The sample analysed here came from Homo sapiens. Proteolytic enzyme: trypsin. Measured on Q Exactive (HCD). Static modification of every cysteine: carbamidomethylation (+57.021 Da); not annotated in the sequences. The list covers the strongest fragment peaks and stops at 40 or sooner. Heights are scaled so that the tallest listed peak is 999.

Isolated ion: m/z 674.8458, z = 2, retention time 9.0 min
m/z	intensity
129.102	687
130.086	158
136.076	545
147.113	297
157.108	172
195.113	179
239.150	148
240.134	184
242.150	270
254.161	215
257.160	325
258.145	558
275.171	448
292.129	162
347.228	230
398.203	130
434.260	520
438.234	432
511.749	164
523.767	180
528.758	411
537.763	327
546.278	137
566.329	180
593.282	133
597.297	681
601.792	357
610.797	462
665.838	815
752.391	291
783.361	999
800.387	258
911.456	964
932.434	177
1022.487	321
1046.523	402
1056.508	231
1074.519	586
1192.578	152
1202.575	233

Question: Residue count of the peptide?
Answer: It contains 11 residues.

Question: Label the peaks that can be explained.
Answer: 147.11 -> y1 +K; 275.17 -> y2 +Q; 438.23 -> y3 +Y; 566.33 -> y4 +K; 752.39 -> y6 +GE; 1192.58 -> y10; 254.16 -> b2 +RP; 597.30 -> b5 +EVD; 783.36 -> b7 +GE; 911.46 -> b8 +K; 1074.52 -> b9 +Y; 537.76 -> b9++; 1202.58 -> b10 +Q; 601.79 -> b10++; 129.10 -> y1-H2O; 130.09 -> y1-NH3; 257.16 -> y2-H2O; 258.15 -> y2-NH3; 1056.51 -> b9-H2O; 528.76 -> b9-H2O++; 593.28 -> b10-NH3++; 1046.52 -> a9; 665.84 -> precursor-H2O++; 292.13 -> int. YQ; 136.08 -> imm. Y

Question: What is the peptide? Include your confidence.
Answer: {"RPEVDGEKYQK": "99%"}

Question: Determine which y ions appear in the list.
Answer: y1, y2, y3, y4, y6 and y10.

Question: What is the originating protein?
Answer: Small ribosomal subunit protein bS1m (MRPS28, Q9Y2Q9), residues 126 to 136.

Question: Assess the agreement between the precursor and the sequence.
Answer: The error is -0.9 ppm, given a calculated m/z of 674.8464.